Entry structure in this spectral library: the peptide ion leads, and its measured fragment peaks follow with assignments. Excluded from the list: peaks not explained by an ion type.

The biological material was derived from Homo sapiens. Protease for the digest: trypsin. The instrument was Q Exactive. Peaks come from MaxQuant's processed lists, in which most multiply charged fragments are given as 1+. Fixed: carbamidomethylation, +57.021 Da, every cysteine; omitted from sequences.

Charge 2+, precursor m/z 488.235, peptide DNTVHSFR
110.072 Th / 45 [H immonium]
112.087 Th / 6 [R-NH3 immonium]
120.081 Th / 19 [F immonium]
158.092 Th / 12 [y1-NH3]
173.129 Th / 16 [TV-CO internal]
175.119 Th / 56 [y1]
183.113 Th / 10 [TV-H2O internal]
201.124 Th / 20 [TV internal]
202.082 Th / 7 [a2]
225.100 Th / 9 [HS internal]
230.078 Th / 26 [b2]
237.136 Th / 7 [VH internal]
313.114 Th / 20 [b3-H2O]
322.188 Th / 7 [y2]
331.124 Th / 11 [b3]
409.220 Th / 29 [y3]
479.235 Th / 8 [p-H2O 2+]
528.269 Th / 12 [y4-H2O]
529.254 Th / 6 [y4-NH3]
546.279 Th / 100 [y4]
645.348 Th / 31 [y5]
Match probability: 99%